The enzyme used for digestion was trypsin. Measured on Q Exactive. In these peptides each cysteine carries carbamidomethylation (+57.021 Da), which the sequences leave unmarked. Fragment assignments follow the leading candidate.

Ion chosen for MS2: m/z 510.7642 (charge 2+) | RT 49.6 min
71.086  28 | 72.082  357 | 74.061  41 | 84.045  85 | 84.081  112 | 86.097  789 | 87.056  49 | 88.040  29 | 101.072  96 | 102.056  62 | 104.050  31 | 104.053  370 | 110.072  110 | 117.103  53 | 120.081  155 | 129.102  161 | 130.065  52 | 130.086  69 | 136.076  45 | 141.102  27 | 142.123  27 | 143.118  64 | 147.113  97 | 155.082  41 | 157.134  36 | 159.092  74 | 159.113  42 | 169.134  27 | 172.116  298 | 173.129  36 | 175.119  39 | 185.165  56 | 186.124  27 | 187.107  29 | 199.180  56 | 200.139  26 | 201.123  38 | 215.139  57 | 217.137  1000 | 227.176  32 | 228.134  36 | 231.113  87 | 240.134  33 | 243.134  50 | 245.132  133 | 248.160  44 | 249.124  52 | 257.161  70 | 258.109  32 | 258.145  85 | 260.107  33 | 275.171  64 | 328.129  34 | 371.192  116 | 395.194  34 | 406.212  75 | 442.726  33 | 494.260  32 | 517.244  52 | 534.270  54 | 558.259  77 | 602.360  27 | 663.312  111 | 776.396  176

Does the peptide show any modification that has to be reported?
The answer is no.

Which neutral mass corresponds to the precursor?
1019.514 Da = 2 × (m/z − 1.00728).

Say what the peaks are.
84.045 immonium E-H2O | 84.081 immonium K-NH3 | 86.097 immonium L/I | 101.072 immonium Q | 102.056 immonium E | 104.053 immonium M | 129.102 y1-H2O | 130.086 y1-NH3 | 147.113 y1 | 199.180 int. IL-CO | 215.139 int. LE-CO | 217.137 a2 | 227.176 int. IL | 243.134 int. LE | 245.132 b2 | 257.161 y2-H2O | 258.109 int. EQ | 258.145 y2-NH3 | 260.107 int. QM | 275.171 y2 | 371.192 int. LEQ | 406.212 y3 | 517.244 y4-NH3 | 534.270 y4 | 663.312 y5 | 776.396 y6

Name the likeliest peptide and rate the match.
  MILEQMQK (prob. 99%)

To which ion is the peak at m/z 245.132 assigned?
m/z 245.132 = b2; the first 2 residues (MI), charge 1+.